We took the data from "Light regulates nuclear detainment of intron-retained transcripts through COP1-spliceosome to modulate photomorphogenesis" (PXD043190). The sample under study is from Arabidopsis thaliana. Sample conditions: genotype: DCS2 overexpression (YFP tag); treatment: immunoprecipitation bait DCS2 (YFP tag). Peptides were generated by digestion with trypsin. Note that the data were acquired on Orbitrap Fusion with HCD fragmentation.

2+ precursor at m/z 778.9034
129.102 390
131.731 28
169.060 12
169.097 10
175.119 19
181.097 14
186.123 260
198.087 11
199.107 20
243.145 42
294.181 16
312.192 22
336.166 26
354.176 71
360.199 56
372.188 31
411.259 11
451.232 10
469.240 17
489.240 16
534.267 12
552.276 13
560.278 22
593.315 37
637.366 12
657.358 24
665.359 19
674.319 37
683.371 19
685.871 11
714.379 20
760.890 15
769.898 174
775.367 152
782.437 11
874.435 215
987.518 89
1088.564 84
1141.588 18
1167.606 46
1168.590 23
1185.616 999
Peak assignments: y1 +R at 175.119 | y3 +GQ at 360.199 | y4 +E at 489.240 | y5 +A at 560.278 | y6 +N at 674.319 | y7 +T at 775.367 | y8 +V at 874.435 | y9 +I at 987.518 | y10 +T at 1088.564 | y11 +P at 1185.616 | y11++ at 593.315 | y12++ +K at 657.358 | y13++ +G at 685.871 | y14++ +G at 714.379 | b4 at 372.188 | b5 +P at 469.240 | b7 +TI at 683.371 | b8 +V at 782.437 | y11-H2O at 1167.606 | y11-NH3 at 1168.590 | b2-H2O at 169.060 | b4-H2O at 354.176 | b5-H2O at 451.232 | b6-H2O at 552.276 | b7-H2O at 665.359 | prec-H2O++ at 769.898 | internal PT-H2O at 181.097 | internal GK at 186.123 | internal PT at 199.107 | internal GGK at 243.145 | internal PTI-H2O at 294.181 | internal PTI at 312.192 | internal PTIV at 411.259
Putative peptide: EGGKPTIVTNAEGQR
Estimated confidence: very strong, 99%
Alternatives: -
PTMs: none
Chemical formula: C64H109N21O24
Explained intensity: 83%
Backbone bonds with an ion: 13 of 14
Precursor neutral mass: 1555.792 Da
Cleavage: one end was not made by the enzyme